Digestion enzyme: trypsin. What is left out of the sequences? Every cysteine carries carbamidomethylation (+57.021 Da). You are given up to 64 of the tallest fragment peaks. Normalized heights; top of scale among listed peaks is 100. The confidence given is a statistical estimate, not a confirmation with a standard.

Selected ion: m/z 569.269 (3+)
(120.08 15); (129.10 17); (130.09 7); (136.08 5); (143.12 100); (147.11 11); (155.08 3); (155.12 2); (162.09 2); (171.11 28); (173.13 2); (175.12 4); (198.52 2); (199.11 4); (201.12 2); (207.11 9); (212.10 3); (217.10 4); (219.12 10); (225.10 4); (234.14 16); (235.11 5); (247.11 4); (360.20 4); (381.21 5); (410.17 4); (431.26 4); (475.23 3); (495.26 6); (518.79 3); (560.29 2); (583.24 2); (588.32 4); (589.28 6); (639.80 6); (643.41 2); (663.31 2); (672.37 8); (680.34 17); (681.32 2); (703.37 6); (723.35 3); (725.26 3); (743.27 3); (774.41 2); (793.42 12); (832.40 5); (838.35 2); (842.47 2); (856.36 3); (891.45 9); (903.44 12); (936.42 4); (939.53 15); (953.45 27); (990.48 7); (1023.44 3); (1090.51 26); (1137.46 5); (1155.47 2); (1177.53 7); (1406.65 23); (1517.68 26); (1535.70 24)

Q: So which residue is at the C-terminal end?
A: Lysine, K.

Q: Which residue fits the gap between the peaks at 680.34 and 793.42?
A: The distance between the peaks is 113.08, which fits the residue mass of leucine or isoleucine (L/I), 113.08.

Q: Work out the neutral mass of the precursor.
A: 1704.785 Da, obtained as 3 × (m/z − 1.00728).

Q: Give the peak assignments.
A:
| m/z | ion |
|---|---|
| 129.10 | y1-H2O |
| 130.09 | y1-NH3 |
| 143.12 | a2 |
| 147.11 | y1 |
| 171.11 | b2 |
| 207.11 | internal FS-CO |
| 217.10 | internal FS-H2O |
| 225.10 | internal SH |
| 234.14 | y2 |
| 235.11 | internal FS |
| 381.21 | y3 |
| 495.26 | y4 |
| 589.28 | y10 2+ |
| 639.80 | y11 2+ |
| 663.31 | b13 2+ |
| 680.34 | y6 |
| 793.42 | y7 |
| 936.42 | y8-NH3 |
| 953.45 | y8 |
| 1090.51 | y9 |
| 1177.53 | y10 |
| 1406.65 | y13 |
| 1517.68 | y14-H2O |
| 1535.70 | y14 |

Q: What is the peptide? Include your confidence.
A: GIQ[Deamidated]GATSHCLGQNFSK (fairly high, 85%); or GIQGATSHCLGQNFSK with an M+1 precursor (very low, 10%)

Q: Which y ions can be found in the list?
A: y1, y2, y3, y4, y6, y7, y8, y9, y10, y11, y13 and y14.

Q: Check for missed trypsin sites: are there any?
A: No missed sites.

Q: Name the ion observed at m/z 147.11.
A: m/z 147.11 is due to y1, that is, the last residue (K), charge 1+.

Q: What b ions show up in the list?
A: b2 and b13.